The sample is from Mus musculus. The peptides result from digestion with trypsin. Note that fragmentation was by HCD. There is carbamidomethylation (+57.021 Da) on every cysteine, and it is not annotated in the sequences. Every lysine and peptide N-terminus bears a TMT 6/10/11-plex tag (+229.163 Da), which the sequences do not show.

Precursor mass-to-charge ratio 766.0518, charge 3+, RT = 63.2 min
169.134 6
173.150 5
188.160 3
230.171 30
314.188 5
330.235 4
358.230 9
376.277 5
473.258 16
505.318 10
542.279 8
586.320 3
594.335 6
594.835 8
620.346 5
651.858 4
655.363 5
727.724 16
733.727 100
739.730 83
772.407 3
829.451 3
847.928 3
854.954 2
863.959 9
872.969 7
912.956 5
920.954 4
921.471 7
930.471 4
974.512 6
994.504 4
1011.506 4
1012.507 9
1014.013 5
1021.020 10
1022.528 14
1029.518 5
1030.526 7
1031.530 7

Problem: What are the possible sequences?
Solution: QDS(ph)LNQNPVSQRDEK
ID confidence: 98%

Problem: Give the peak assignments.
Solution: 230.171 whole tag, 330.235 a(1), 358.230 b(1), 376.277 y(1), 473.258 b(2), 505.318 y(2), 542.279 b(3)-H3PO4, 594.335 y(8)++, 594.835 y(8)++ iso1, 620.346 y(3), 655.363 b(4)-H3PO4, 772.407 y(11)++, 974.512 y(6)-NH3, 1011.506 b(7)-H3PO4